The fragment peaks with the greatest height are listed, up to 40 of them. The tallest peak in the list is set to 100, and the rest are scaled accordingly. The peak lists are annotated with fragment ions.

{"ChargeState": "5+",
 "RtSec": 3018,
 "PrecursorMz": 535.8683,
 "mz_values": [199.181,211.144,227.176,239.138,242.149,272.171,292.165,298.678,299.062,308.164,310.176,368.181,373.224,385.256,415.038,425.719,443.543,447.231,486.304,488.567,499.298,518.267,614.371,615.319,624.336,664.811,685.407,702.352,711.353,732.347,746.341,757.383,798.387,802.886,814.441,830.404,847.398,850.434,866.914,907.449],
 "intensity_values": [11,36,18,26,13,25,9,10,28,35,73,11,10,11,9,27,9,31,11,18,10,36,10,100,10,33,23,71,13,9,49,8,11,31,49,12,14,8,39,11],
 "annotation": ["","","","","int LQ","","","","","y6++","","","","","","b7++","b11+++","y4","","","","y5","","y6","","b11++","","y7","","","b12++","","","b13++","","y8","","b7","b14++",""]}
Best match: ESRPHSRPYM[Oxidation]AYLQIQSPAGQSR
Chance of being right: 0.90
Formula: C114H179N37O36S; Cleavages seen: 10 of 22; Protein match: Cathepsin G (CTSG, P08311); Position in protein: 26-48; Neutral mass: 2674.305 Da; Stretches of unproven order: E1-R7, P8-A11, G20-R23

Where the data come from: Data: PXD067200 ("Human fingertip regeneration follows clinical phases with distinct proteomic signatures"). Taxon: Homo sapiens. Experimental condition: material: wound fluid; clinical group: fingertip amputation wound; treatment: silicone finger cap. The digestion used trypsin. The instrument in this experiment was Q Exactive HF.